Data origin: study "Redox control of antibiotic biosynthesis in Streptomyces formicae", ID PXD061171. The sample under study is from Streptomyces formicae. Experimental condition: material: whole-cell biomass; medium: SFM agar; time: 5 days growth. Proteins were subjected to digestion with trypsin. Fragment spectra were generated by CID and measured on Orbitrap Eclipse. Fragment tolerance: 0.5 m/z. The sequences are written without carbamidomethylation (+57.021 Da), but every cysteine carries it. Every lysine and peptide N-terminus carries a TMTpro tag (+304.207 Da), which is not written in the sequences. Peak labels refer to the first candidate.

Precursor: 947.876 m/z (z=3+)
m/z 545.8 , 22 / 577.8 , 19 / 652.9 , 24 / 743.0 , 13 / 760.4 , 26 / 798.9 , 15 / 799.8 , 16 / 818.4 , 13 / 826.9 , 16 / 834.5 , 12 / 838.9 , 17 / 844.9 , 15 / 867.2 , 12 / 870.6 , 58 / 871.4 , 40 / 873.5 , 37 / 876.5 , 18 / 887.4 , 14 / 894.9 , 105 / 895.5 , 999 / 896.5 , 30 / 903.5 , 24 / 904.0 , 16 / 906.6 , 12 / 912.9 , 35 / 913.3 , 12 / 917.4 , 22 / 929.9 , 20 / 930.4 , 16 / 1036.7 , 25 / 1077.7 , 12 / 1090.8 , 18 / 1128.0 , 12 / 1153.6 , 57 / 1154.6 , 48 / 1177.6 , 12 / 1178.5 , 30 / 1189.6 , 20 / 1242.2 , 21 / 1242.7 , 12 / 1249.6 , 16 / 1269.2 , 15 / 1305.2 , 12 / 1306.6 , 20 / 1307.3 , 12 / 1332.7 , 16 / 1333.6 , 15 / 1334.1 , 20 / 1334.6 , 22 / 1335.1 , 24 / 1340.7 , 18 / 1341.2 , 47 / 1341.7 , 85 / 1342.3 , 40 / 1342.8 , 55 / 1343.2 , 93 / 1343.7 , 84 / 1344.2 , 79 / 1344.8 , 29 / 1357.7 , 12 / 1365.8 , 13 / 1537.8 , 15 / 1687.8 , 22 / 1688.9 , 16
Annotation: 545.8 = y7^2+, 652.9 = y9^2+, 760.4 = b9-18^2+, 894.9 = y14-17^2+ or y14-18^2+, 1036.7 = b4, 1242.2 = b15^2+, 1334.6 = b17^2+
Suggested sequence: KALDEAEGDVDKAVEALR
Match confidence: 0.90
PTMs: only the fixed ones | Matched intensity: 9% | Bond coverage: 5 of 17 | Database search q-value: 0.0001 | Protein match: Elongation factor Ts (tsf, A0A291QGI1) | Measured neutral mass: 2840.606 Da